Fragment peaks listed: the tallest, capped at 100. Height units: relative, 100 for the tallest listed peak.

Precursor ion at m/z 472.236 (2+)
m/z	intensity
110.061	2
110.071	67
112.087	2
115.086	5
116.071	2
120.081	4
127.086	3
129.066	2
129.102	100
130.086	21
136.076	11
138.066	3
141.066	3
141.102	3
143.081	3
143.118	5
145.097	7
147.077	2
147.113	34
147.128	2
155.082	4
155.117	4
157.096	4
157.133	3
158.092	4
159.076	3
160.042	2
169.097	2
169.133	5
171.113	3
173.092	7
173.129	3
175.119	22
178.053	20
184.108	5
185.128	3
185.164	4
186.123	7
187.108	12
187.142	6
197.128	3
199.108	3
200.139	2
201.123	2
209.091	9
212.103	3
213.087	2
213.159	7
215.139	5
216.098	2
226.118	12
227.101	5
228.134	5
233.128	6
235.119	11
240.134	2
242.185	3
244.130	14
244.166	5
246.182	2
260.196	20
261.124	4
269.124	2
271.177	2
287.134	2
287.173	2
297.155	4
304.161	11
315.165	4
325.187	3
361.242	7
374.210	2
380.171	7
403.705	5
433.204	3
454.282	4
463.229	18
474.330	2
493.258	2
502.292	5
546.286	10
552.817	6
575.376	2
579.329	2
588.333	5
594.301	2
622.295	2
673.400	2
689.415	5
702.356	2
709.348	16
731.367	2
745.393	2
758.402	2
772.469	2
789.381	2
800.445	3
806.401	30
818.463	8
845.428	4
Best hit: HPYLEER
Reliability: 99%
Modified residues: none | Formula: C42H62N12O13 | Monoisotopic mass: 942.4559 Da | Intensity explained: 31% | Backbone bonds with an ion: 6 of 6 | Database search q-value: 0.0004 | Measured neutral mass: 942.457 Da | Residues the ladder does not order: none
Peaks accounted for: 175.119: y1; 304.161: y2; 433.204: y3; 546.286: y4; 709.348: y5; 806.401: y6; 403.705: y6 2+; 235.119: b2; 158.092: y1-NH3; 287.134: y2-NH3; 789.381: y6-NH3; 380.171: b3-H2O; 493.258: b4-H2O; 622.295: b5-H2O; 463.229: precursor-H2O 2+; 110.071: imm H; 112.087: imm R-NH3; 136.076: imm Y

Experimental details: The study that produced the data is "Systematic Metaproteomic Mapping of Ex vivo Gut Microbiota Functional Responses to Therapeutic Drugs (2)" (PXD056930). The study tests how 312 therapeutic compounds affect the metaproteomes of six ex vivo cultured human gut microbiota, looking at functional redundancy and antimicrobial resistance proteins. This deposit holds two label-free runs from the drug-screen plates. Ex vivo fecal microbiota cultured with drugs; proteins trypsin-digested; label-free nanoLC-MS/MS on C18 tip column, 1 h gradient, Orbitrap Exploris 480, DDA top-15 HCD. Recorded for this sample: organism: human gut metagenome; material: feces (ex vivo cultured gut microbiota). The peptides come from proteins digested with trypsin. Recorded with HCD fragmentation (instrument: Orbitrap Exploris 480).